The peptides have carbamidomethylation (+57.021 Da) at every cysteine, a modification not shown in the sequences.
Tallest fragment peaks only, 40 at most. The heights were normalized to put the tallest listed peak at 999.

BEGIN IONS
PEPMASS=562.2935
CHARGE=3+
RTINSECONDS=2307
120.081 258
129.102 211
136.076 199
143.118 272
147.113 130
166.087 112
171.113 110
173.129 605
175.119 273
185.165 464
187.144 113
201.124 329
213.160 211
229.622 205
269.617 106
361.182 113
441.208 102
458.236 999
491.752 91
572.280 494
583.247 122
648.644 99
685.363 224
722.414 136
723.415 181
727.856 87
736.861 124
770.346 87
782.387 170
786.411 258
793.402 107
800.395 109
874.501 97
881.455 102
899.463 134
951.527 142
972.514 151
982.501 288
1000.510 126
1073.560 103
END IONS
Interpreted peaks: y4 at 458.236, internal VT-CO at 173.129, y5 at 572.280, a2 at 185.165, internal VT at 201.124, b9-H2O at 982.501, y1 at 175.119, imm F at 120.081, y7 at 786.411, y6 at 685.363, b2 at 213.160, y4^2 at 229.622, b7-H2O at 782.387, y9 at 972.514, b8 at 899.463, b9 at 1000.510, y13^2 at 736.861, y3 at 361.182, b7 at 800.395, y14^2 at 793.402, y10 at 1073.560, b8-H2O at 881.455, y4-NH3 at 441.208, b9-H2O^2 at 491.752, y13-H2O^2 at 727.856
Sequence: VLFDHTSVTLNPGER (99%)
Modifications: none | Elemental formula: C74H117N21O24 | Calculated mass: 1683.8580 Da | Precursor error: +0.4 ppm | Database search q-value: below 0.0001

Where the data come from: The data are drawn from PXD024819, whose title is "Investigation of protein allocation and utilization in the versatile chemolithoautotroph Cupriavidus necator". The origin of the sample is Cupriavidus necator H16. Experimental condition: strain: H16 (DSM 428); genome: GCA_000009285.2; material: whole cells; setting: chemostat steady state; medium: minimal medium, ammonium limitation (fructose carbon source); dilution rate: 0.20 per hour. Cleavage enzyme: trypsin. Fragmentation: HCD; instrument: Q Exactive HF.